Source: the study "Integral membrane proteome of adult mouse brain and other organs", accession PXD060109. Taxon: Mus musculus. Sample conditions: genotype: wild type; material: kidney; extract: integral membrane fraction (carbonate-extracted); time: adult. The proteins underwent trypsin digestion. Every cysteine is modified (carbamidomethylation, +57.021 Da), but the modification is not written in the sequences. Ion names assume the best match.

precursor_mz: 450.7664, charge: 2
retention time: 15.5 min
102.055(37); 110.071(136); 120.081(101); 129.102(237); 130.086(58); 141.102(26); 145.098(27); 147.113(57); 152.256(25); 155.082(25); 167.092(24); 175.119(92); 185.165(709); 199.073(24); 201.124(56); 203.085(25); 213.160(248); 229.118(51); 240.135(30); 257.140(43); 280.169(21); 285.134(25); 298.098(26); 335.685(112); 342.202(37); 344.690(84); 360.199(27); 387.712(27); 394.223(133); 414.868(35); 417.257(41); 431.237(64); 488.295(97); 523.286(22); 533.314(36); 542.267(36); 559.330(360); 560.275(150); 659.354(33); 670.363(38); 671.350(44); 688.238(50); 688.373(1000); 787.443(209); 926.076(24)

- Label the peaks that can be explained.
  y1 147.11, y3 417.26, y4 488.30, y5 559.33, y5(2+) 280.17, y6 688.37, y6(2+) 344.69, y7 787.44, y7(2+) 394.22, b2 213.16, b3 342.20, y1-H2O 129.10, y1-NH3 130.09, y6-H2O 670.36, y6-NH3 671.35, y6-H2O(2+) 335.69, a2 185.17, int. VE-CO 201.12, int. VE 229.12, imm E 102.06

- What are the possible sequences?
  IVEAANRK - 99%

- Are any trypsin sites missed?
  1; cleavage was missed after R7.

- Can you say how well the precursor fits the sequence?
  Taking 450.7667 as the calculated m/z, the error equals -0.7 ppm.

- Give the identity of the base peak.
  That peak, m/z 688.373, is y6: the last 6 residues (EAANRK), charge 1+.